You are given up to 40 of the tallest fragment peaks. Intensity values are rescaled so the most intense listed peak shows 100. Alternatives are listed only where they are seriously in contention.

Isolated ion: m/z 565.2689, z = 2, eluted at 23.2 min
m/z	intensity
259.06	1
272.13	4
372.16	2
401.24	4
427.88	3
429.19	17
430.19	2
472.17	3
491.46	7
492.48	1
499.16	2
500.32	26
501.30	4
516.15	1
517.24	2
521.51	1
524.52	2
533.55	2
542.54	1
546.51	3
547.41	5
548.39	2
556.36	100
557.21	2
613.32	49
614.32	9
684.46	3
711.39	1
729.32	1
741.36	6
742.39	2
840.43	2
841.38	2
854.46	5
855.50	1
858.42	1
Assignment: QM[Oxidation]LGAPDEPR, confident, 99%
Mods: oxidation on M2
Molecular formula: C46H76N14O17S
Intensity explained: 85%
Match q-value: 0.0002
Neutral mass: 1128.523 Da
Marked peaks: p-H2O^2 at 556.36, y5 at 613.32, b5-NH3 at 500.32, b4-NH3 at 429.19, b6 at 614.32, y7 at 741.36, y8 at 854.46, y3 at 401.24, y2 at 272.13, y6 at 684.46, y8^2 at 427.88, b5 at 517.24, b4-NH3 13C at 430.19, b3-NH3 at 372.16, y7 13C at 742.39, b7 at 729.32, b8 at 858.42, y8 13C at 855.50

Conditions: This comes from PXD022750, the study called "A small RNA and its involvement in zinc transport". The specimen is from Haloferax volcanii. Proteins were subjected to digestion with trypsin. The peptide ions were fragmented by CID; the mass spectrometer was LTQ Orbitrap Velos. MS2 resolution: low (0.5 m/z tolerance).